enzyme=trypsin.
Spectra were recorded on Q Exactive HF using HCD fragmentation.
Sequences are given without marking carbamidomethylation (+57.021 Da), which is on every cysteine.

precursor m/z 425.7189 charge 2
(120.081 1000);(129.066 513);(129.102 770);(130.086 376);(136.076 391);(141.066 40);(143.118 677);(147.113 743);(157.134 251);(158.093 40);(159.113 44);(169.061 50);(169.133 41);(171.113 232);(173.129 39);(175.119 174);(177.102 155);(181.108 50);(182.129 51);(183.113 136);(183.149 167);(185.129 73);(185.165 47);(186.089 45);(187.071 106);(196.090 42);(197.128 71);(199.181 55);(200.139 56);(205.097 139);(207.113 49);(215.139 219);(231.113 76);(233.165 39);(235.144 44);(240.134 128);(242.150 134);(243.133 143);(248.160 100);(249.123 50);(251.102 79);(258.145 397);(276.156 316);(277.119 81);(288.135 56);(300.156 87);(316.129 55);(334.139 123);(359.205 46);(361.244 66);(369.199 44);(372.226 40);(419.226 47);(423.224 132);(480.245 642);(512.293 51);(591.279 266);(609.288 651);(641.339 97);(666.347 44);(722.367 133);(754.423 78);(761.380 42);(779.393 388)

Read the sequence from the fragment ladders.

A precursor at m/z 425.7189 with charge 2+ means a neutral mass of 849.423 Da.

y series | from C-terminus | start H2O + H+ (19.018):
y1 147.113: +128.095 = K
y2 276.156: +129.043 = E
y3 423.224: +147.068 = F
y4 480.245: +57.021 = G
y5 609.288: +129.043 = E
y6 722.367: +113.079 = L/I
y7 779.393: +57.026 = G
Mass difference, last y ion to MH+: 71.04 = A

b series read N-terminus first; origin at a proton (1.007):
b(n) 129.066: +128.059 = a mass that would fit Q, or A + G
b(n) 242.150: +113.084 = L/I

Record: peptide AGLEGFEK, matched; mass 849.423 Da, calculated. The mass differences alone cannot distinguish L from I.

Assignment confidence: almost certain
Labelled peaks: imm F at 120.081 | b2 at 129.066 | y1-H2O at 129.102 | y1-NH3 at 130.086 | internal-GL-CO at 143.118 | y1 at 147.113 | internal-EG-H2O at 169.061 | internal-GL at 171.113 | internal-GF-CO at 177.102 | internal-EG at 187.071 | internal-GF at 205.097 | internal-LE-CO at 215.139 | b3 at 242.150 | internal-LE at 243.133 | internal-FE-CO at 249.123 | y2-H2O at 258.145 | y2 at 276.156 | internal-FE at 277.119 | internal-GLE at 300.156 | internal-EGF-H2O at 316.129 | internal-EGF at 334.139 | y3 at 423.224 | y4 at 480.245 | y5-H2O at 591.279 | y5 at 609.288 | y6 at 722.367 | y7-H2O at 761.380 | y7 at 779.393